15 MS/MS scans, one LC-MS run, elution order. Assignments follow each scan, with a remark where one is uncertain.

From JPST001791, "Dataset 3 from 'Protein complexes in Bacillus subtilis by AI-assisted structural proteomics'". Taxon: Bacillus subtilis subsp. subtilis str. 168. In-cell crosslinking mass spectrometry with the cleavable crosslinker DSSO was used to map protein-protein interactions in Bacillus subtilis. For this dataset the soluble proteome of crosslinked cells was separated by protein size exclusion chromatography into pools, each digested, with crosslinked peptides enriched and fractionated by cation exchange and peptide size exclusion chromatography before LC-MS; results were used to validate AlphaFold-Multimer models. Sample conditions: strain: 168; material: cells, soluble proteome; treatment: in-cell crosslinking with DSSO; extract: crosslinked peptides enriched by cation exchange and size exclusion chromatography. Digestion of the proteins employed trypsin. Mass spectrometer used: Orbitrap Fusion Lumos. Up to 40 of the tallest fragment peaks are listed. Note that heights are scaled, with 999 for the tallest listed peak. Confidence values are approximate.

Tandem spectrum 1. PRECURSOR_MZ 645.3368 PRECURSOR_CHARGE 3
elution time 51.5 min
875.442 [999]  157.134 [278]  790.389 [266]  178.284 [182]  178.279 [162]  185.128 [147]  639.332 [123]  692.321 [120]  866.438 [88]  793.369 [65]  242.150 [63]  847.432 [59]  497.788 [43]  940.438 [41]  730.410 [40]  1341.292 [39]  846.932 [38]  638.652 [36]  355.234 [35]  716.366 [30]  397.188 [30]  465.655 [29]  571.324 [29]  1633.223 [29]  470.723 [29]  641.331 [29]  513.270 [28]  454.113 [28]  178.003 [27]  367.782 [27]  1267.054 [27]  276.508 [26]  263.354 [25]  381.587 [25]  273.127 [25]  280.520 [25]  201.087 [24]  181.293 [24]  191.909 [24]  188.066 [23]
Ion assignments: [(157.134, "a2"), (185.128, "b2"), (242.150, "b3"), (355.234, "b4"), (397.188, "y7(2+)"), (470.723, "y8(2+)"), (497.788, "b10(2+)"), (571.324, "b11(2+)"), (639.332, "precursor-H2O(3+)"), (692.321, "y6"), (790.389, "y14(2+)"), (793.369, "y7"), (846.932, "y15(2+)"), (847.432, "y15(2+) iso1"), (866.438, "y16-H2O(2+)"), (875.442, "y16(2+)"), (940.438, "y8")]
Possible identities:
* AIGLSDRPALFTSEDVSR | 90%
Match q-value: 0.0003
Protein match: AB hydrolase superfamily protein YfhM (yfhM, O31581)
Species: Bacillus subtilis

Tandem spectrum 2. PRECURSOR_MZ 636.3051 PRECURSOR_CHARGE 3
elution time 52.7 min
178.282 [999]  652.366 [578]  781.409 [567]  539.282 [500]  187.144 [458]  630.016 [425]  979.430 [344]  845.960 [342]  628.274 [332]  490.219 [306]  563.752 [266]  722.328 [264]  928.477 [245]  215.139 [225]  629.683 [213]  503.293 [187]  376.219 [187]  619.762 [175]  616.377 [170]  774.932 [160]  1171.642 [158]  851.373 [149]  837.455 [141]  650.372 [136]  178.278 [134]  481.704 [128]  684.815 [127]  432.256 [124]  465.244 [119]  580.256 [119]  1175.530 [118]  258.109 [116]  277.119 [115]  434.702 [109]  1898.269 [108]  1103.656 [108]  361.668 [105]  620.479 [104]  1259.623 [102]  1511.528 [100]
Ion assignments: [(258.109, "int. EQ"), (277.119, "int. FE"), (361.668, "b6(2+)"), (376.219, "y3"), (481.704, "b8-NH3(2+)"), (490.219, "b8(2+)"), (539.282, "y4"), (563.752, "b9(2+)"), (619.762, "b10-NH3(2+)"), (628.274, "b10(2+)"), (652.366, "y5"), (684.815, "b11(2+)"), (722.328, "b6"), (781.409, "y6"), (851.373, "b7"), (928.477, "y7"), (979.430, "b8")]
Possible identities:
* MPHNLEEQFEIYTQK | 99%
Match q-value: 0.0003
Protein match: Pyruvate dehydrogenase E1 component subunit alpha (pdhA, P21881)
Species: Bacillus subtilis

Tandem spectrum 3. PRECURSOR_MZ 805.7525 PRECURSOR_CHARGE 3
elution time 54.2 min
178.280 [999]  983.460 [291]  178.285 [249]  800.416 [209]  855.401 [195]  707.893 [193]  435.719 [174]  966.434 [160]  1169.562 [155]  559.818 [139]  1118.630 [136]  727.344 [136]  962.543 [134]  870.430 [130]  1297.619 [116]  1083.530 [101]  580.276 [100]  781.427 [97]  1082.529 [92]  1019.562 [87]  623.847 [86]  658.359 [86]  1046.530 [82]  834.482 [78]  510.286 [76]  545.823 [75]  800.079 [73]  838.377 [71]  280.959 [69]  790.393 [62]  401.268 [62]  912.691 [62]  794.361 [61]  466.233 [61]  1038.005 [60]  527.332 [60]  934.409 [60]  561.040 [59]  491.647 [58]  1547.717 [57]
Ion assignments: [(466.233, "y4"), (510.286, "b10(2+)"), (559.818, "b11(2+)"), (580.276, "y5"), (623.847, "b13(2+)"), (658.359, "b14-H2O(2+)"), (707.893, "b15-H2O(2+)"), (727.344, "y6"), (800.079, "precursor-NH3(3+)"), (834.482, "b8"), (838.377, "y7-NH3"), (855.401, "y7"), (962.543, "b9"), (966.434, "y8-NH3"), (983.460, "y8"), (1019.562, "b10"), (1082.529, "y9"), (1083.530, "y9 iso1"), (1118.630, "b11"), (1169.562, "y10"), (1297.619, "y12")]
Possible identities:
* LNTVVHAVQGVGASVQQFNTSMK | 99%
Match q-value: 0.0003
Protein match: UPF0478 protein YtxG (ytxG, P40779)
Species: Bacillus subtilis

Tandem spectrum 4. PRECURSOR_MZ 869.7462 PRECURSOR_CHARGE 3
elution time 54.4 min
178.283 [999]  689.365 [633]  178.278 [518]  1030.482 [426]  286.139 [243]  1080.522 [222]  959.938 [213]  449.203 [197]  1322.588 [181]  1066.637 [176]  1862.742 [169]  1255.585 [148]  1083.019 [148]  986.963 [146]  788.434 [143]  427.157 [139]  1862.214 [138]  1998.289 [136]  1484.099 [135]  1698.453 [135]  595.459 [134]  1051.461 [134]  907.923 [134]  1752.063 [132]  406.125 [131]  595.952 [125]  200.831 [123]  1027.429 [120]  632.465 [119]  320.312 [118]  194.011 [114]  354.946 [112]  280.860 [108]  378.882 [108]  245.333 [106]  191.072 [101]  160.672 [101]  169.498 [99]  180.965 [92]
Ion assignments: [(286.139, "b3"), (449.203, "b4"), (689.365, "y6"), (788.434, "y7"), (959.938, "b17(2+)"), (986.963, "y17(2+)"), (1030.482, "y18(2+)"), (1322.588, "y11")]
Possible identities:
* VGEYVSAETHIVC[+71.0371]GEC[+71.0371]VPC[+71.0371]LTGK | 90%
Protein match: L-threonine 3-dehydrogenase (tdh, O31776)
Species: Bacillus subtilis

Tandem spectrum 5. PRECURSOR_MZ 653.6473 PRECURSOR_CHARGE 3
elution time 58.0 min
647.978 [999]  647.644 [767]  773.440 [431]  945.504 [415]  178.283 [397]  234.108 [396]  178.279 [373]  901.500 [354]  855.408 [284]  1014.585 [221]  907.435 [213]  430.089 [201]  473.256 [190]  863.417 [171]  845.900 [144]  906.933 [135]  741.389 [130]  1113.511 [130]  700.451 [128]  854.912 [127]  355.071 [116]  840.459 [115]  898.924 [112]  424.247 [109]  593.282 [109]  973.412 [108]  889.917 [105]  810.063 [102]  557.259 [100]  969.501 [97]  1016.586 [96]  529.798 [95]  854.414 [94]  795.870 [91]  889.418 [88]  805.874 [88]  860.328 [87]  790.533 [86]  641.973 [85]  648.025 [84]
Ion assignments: [(234.108, "y2"), (647.644, "precursor-H2O(3+)"), (647.978, "precursor-NH3(3+)"), (741.389, "y7"), (840.459, "y8"), (854.414, "b15-H2O(2+)"), (854.912, "b15-H2O(2+) iso1"), (860.328, "b7-NH3"), (863.417, "b15(2+)"), (906.933, "b16(2+)"), (907.435, "b16(2+) iso1"), (969.501, "y9"), (973.412, "b8-NH3")]
Possible identities:
* QTTFHDM[Oxidation]IEVALHSVSQ | 90%
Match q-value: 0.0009
Protein match: Purine nucleoside phosphorylase DeoD-type (deoD, O34925)
Species: Bacillus subtilis

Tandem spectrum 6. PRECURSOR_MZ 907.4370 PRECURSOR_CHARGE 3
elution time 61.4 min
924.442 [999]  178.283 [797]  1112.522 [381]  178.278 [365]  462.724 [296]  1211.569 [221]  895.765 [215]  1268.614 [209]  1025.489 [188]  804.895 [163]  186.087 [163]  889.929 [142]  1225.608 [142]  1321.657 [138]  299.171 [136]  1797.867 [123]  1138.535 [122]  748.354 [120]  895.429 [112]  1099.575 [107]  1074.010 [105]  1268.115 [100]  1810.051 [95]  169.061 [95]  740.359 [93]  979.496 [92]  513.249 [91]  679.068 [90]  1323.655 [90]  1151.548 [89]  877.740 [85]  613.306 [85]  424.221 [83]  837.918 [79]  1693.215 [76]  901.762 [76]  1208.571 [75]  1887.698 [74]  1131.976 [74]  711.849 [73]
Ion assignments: [(169.061, "b2-NH3"), (186.087, "b2"), (299.171, "b3"), (424.221, "y3"), (462.724, "y9(2+)"), (513.249, "y10(2+)"), (613.306, "y12(2+)"), (740.359, "y7"), (748.354, "b13(2+)"), (804.895, "b14(2+)"), (889.929, "b16-H2O(2+)"), (901.762, "precursor-NH3(3+)"), (924.442, "y9"), (979.496, "b8"), (1025.489, "y10"), (1112.522, "y11"), (1151.548, "b10"), (1208.571, "b11"), (1211.569, "y22(2+)"), (1225.608, "y12"), (1268.115, "y23(2+)"), (1268.614, "y23(2+) iso1"), (1321.657, "b12")]
Possible identities:
* GQLFETFRGDGLC[+71.0371]LSTPSGSTAYNK | 90%
Protein match: NAD kinase 1 (ppnKA, O31612)
Species: Bacillus subtilis

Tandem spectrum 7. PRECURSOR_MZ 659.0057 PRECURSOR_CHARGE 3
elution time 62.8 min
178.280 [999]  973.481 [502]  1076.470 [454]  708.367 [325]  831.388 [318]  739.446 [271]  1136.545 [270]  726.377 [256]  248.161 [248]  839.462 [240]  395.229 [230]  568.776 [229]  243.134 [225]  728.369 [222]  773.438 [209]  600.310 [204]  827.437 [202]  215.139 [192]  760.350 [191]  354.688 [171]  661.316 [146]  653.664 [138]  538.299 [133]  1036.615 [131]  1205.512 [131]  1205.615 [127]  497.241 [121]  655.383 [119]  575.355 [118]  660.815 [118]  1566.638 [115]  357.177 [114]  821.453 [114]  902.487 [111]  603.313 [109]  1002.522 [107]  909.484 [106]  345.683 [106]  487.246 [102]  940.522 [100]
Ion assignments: [(248.161, "y2"), (354.688, "b7-H2O(2+)"), (395.229, "y3"), (487.246, "y8(2+)"), (538.299, "b5"), (568.776, "y9(2+)"), (655.383, "y5"), (660.815, "b12(2+)"), (661.316, "b12(2+) iso1"), (708.367, "b7-H2O"), (726.377, "b7"), (821.453, "b8-H2O"), (839.462, "b8"), (909.484, "y8-CH4SO"), (973.481, "y8"), (1002.522, "b9"), (1136.545, "y9")]
Possible identities:
* HSVITSTLYGNM[Oxidation]FLFTK | 90%
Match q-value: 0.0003
Protein match: Type II restriction enzyme BsuMI component YdjA (ydjA, O34303)
Species: Bacillus subtilis

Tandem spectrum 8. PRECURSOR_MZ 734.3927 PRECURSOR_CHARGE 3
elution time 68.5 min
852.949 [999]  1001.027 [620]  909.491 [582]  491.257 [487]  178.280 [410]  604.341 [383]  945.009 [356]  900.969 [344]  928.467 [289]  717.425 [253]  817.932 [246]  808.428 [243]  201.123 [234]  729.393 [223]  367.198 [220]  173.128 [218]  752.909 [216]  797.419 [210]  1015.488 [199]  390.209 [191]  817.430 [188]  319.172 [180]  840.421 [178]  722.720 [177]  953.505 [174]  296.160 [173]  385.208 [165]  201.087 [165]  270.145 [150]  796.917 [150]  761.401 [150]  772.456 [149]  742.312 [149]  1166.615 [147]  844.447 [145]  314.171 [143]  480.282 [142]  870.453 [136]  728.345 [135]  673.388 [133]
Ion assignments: [(173.128, "a2"), (201.123, "b2"), (270.145, "b3-H2O"), (808.428, "y14(2+)"), (840.421, "y6-NH3"), (900.969, "y16(2+)"), (953.505, "b11-H2O"), (1001.027, "y18(2+)")]
Possible identities:
* VTSLNASVAAGLLM[Oxidation]YEVYRK | 60%

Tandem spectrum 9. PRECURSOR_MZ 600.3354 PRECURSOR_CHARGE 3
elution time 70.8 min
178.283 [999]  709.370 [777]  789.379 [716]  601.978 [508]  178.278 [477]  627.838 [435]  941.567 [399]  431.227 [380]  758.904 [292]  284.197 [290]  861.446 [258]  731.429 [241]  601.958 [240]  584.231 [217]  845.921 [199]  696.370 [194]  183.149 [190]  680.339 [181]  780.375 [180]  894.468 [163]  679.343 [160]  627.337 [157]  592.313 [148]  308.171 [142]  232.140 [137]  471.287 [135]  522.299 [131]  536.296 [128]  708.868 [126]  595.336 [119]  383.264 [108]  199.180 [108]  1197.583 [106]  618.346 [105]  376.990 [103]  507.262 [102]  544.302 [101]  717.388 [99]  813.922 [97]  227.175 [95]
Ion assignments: [(232.140, "y2"), (284.197, "b3"), (383.264, "b4"), (595.336, "y11-CH4SO(2+)"), (627.337, "y11(2+)"), (708.868, "y12(2+)")]
Possible identities:
* GLLVYPTM[Oxidation]VLHLDVGR | 90%
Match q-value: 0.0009
Protein match: Lon protease 1 (lon1, P37945)
Species: Bacillus subtilis

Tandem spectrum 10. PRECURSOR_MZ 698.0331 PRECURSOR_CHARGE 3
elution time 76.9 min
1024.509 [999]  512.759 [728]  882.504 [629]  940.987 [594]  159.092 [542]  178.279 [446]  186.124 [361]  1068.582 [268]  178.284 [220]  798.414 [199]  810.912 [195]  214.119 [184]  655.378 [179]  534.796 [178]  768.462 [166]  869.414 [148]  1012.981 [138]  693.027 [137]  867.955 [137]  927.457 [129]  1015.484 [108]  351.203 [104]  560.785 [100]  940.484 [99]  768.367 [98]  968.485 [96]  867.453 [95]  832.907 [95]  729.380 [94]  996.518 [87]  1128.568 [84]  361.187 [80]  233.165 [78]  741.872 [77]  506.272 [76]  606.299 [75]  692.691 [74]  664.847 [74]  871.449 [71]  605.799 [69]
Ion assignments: [(159.092, "imm W"), (186.124, "y2-H2O"), (214.119, "int. NV"), (351.203, "y3"), (361.187, "int. FNV"), (512.759, "y9(2+)"), (534.796, "b9(2+)"), (605.799, "y10(2+)"), (606.299, "y10(2+) iso1"), (655.378, "b6"), (768.462, "b7"), (798.414, "y7"), (871.449, "b15(2+)"), (882.504, "b8"), (927.457, "y8"), (1024.509, "y9"), (1068.582, "b9")]
Possible identities:
* KLNGELINWPESFNVFGK | 90%
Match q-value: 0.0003
Protein match: 2-oxoglutarate dehydrogenase E1 component (odhA, P23129)
Species: Bacillus subtilis

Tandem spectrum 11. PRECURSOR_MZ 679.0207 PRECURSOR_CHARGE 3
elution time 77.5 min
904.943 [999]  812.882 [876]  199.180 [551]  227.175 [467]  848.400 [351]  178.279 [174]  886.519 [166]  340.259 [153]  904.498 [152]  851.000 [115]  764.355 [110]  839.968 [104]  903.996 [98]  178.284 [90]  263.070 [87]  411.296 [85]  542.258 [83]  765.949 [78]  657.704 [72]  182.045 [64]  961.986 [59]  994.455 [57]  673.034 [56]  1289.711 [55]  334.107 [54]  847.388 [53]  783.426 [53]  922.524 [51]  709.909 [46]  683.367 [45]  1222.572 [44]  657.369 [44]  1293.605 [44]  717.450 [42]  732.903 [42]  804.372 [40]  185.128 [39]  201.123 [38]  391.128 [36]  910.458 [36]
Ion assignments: [(185.128, "int. IA"), (199.180, "a2"), (227.175, "b2"), (340.259, "b3"), (411.296, "b4"), (764.355, "y12(2+)"), (804.372, "y13-NH3(2+)"), (812.882, "y13(2+)"), (847.388, "y6"), (848.400, "y14(2+)"), (904.943, "y15(2+)"), (994.455, "y7"), (1222.572, "y9"), (1293.605, "y10")]
Possible identities:
* IIIAPSFADIFHQNC[+71.0371]FK | 90%
Protein match: 3-isopropylmalate dehydratase small subunit (leuD, P94568)
Species: Bacillus subtilis

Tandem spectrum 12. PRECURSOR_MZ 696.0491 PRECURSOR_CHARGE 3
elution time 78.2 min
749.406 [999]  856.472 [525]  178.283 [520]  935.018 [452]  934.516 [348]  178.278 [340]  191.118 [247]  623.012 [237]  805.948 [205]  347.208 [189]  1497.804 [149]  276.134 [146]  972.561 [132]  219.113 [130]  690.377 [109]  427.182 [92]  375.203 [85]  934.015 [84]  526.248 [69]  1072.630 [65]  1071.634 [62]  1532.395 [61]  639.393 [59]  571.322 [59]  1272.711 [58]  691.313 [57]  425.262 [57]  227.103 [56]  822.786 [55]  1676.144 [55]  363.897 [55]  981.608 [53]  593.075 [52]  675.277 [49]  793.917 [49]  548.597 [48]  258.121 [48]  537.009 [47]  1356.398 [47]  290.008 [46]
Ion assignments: [(191.118, "a2"), (219.113, "b2"), (227.103, "int. PE"), (258.121, "b3-H2O"), (276.134, "b3"), (347.208, "a4"), (375.203, "b4"), (425.262, "y3"), (427.182, "int. PEAE"), (526.248, "int. PEAEV"), (571.322, "b6-H2O"), (639.393, "y5"), (690.377, "precursor-NH3(3+)"), (749.406, "y13(2+)"), (805.948, "y14(2+)"), (856.472, "y15(2+)"), (934.516, "y17(2+)"), (935.018, "y17(2+) iso1"), (972.561, "y8"), (1071.634, "y9"), (1072.630, "y9 iso1"), (1497.804, "y13")]
Possible identities:
* AFGVTIPEAEVGYITIHLR | 99%
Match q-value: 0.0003
Protein match: Transcriptional regulator MtlR (mtlR, P96574)
Species: Bacillus subtilis

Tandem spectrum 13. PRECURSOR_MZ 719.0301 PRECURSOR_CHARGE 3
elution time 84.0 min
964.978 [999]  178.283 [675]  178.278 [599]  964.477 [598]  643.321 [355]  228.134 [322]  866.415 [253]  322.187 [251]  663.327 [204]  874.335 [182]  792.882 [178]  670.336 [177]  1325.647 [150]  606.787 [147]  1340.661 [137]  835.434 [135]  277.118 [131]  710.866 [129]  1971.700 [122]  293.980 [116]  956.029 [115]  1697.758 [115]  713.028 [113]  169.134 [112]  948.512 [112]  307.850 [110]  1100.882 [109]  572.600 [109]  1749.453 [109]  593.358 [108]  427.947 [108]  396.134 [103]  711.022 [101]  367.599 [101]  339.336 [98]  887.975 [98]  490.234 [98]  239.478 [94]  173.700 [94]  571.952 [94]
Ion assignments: [(228.134, "b2"), (322.187, "y2"), (643.321, "y16(3+)"), (713.028, "precursor-H2O(3+)"), (792.882, "y13(2+)"), (866.415, "y14(2+)"), (964.477, "y16(2+)"), (964.978, "y16(2+) iso1")]
Possible identities:
* LNPVFLLDEIDKM[Oxidation]SSDFR | 60%

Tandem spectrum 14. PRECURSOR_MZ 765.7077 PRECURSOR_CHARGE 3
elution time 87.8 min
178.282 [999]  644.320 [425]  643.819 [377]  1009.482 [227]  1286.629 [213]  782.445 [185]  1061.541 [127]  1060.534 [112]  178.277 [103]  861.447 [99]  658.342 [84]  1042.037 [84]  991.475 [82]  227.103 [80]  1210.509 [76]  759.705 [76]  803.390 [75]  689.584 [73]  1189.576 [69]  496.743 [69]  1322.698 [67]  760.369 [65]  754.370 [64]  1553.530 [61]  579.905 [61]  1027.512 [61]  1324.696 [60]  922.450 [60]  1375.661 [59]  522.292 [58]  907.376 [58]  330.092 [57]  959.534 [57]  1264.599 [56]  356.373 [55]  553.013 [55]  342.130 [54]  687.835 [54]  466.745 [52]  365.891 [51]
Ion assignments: [(342.130, "int. PED"), (522.292, "y4"), (643.819, "y10(2+)"), (644.320, "y10(2+) iso1"), (658.342, "b6"), (759.705, "precursor-H2O(3+)"), (782.445, "y6"), (803.390, "b7-H2O"), (922.450, "b8"), (991.475, "b9-H2O"), (1009.482, "b9"), (1060.534, "y8"), (1061.541, "y8 iso1"), (1189.576, "y9"), (1286.629, "y10")]
Possible identities:
* LKADETYTSPEDYFLDIFK | 90%
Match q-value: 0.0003
Protein match: H2HPP isomerase (bacB, P39639)
Species: Bacillus subtilis

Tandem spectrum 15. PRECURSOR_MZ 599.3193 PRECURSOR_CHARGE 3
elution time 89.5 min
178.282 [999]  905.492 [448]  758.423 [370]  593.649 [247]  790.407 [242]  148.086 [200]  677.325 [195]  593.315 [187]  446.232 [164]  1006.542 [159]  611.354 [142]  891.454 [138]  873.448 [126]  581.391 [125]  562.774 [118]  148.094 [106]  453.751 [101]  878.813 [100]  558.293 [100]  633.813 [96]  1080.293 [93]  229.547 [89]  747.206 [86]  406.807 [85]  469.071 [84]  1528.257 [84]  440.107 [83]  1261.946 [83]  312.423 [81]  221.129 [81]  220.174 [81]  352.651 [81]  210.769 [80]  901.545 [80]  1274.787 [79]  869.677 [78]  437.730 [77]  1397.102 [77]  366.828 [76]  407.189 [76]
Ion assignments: [(446.232, "b8(2+)"), (593.315, "precursor-H2O(3+)"), (593.649, "precursor-H2O(3+) iso1"), (611.354, "y5"), (677.325, "b6"), (758.423, "y6"), (790.407, "b7"), (873.448, "b8-H2O"), (891.454, "b8"), (905.492, "y7"), (1006.542, "y8")]
Possible identities:
* KTEGFNLTFFAFFVK | 90%
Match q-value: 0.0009
Protein match: Lipoamide acyltransferase component of branched-chain alpha-keto acid dehydrogenase complex (bfmBB, P37942)
Species: Bacillus subtilis